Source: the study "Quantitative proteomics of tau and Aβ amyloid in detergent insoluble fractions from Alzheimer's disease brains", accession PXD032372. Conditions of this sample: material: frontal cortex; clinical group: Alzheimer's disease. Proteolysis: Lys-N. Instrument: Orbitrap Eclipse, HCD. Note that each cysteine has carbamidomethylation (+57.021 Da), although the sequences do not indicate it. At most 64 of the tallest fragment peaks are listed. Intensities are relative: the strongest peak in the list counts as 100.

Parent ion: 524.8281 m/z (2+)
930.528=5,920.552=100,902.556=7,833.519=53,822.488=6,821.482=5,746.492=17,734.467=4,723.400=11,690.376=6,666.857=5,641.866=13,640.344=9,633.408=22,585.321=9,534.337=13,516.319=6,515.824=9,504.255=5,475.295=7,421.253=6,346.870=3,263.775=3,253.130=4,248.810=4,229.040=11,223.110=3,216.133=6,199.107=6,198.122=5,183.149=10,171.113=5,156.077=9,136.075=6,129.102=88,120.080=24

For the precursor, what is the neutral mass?
Applying (m/z − 1.00728) × 2 yields 1047.642 Da.

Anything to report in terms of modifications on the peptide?
No, nothing to report.

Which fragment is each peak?
y3 at 421.253, y4 at 534.337, y5 at 633.408, y6 at 746.492, y7 at 833.519, y8 at 920.552, b2 at 216.133, b2-H2O at 198.122, b2-NH3 at 199.107, parent-H2O²⁺ at 515.824, F immonium at 120.080

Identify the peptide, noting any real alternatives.
KSSLVLRFV
Match confidence: 0.99
Could also be: nothing close

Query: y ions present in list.
y3, y4, y5, y6, y7 and y8.